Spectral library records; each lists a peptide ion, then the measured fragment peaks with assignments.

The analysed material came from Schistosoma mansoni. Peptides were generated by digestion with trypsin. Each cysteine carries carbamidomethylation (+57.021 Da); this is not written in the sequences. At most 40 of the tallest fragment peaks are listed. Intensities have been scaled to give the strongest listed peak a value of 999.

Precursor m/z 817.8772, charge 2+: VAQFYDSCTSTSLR
(120.081,306) = imm. F,
(129.102,497),
(130.087,179),
(136.076,547) = imm. Y,
(143.117,192) = a2,
(147.113,234),
(171.113,308) = b2,
(173.129,120) = internal-SL-CO,
(175.119,693) = y1,
(200.103,315) = internal-AQ,
(200.139,110),
(201.123,225) = internal-SL,
(216.098,158),
(231.114,122),
(234.144,154),
(282.180,189),
(288.203,142) = y2,
(297.120,161),
(299.171,347) = b3,
(315.130,157),
(315.165,145),
(400.228,113),
(497.283,332),
(563.313,130) = y5,
(592.294,129),
(663.333,192),
(664.362,217) = y6,
(808.389,146),
(824.394,211) = y7,
(833.439,174),
(911.421,975) = y8,
(987.503,110),
(1008.475,133),
(1009.464,121),
(1026.451,998) = y9,
(1143.592,135),
(1149.565,150),
(1171.520,180),
(1189.513,999) = y10,
(1336.586,836) = y11
P(correct): 99%

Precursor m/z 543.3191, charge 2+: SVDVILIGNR
(84.081,43),
(86.097,326) = imm. L/I,
(87.056,75) = imm. N,
(114.092,41),
(120.081,144),
(129.102,31),
(136.076,30),
(159.113,908) = a2,
(175.119,134) = y1,
(185.165,97) = internal-VI-CO,
(187.108,472) = b2,
(199.181,25) = internal-IL-CO,
(213.160,51) = internal-VI,
(215.103,98) = internal-VD,
(227.176,58) = internal-IL,
(302.134,654) = b3,
(315.177,27),
(328.186,106) = internal-DVI,
(329.157,74) = y3-NH3,
(346.183,271) = y3,
(373.208,146) = a4,
(383.193,26) = b4-H2O,
(401.203,199) = b4,
(442.241,53) = y4-NH3,
(459.267,378) = y4,
(514.285,25) = b5,
(555.326,38) = y5-NH3,
(565.273,87),
(572.352,800) = y5,
(668.405,45) = y6-NH3,
(685.436,841) = y6,
(688.427,29),
(690.341,74),
(775.456,108),
(784.504,282) = y7,
(789.406,28),
(872.508,80),
(899.531,999) = y8,
(911.381,24),
(1120.210,24)
P(correct): 99%

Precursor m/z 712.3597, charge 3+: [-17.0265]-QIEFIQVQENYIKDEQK
(147.113,164) = y1,
(157.134,87),
(171.149,93),
(183.113,198),
(197.128,618) = a2,
(200.139,244) = internal-QV-CO,
(215.103,156),
(225.124,504) = b2,
(228.134,295) = internal-QV,
(233.165,298),
(242.150,326) = internal-IQ,
(249.124,91) = internal-EF-CO,
(257.161,86) = y2-H2O,
(258.145,176) = y2-NH3,
(277.118,250) = internal-EF,
(286.139,210),
(326.172,77) = a3,
(339.167,94),
(354.166,985) = b3,
(386.203,188) = y3-H2O,
(392.382,311),
(473.241,161) = a4,
(501.233,493) = b4,
(519.240,250) = y4,
(642.307,104),
(647.335,566) = y5,
(745.318,85),
(760.418,208) = y6,
(781.393,78),
(896.416,151),
(923.481,122) = y7,
(947.487,186),
(1027.456,323),
(1037.525,388) = y8,
(1148.547,115) = y9-H2O,
(1166.564,530) = y9,
(1277.601,305) = y10-NH3,
(1294.618,272) = y10,
(1393.692,289) = y11,
(1569.535,999)
P(correct): 99%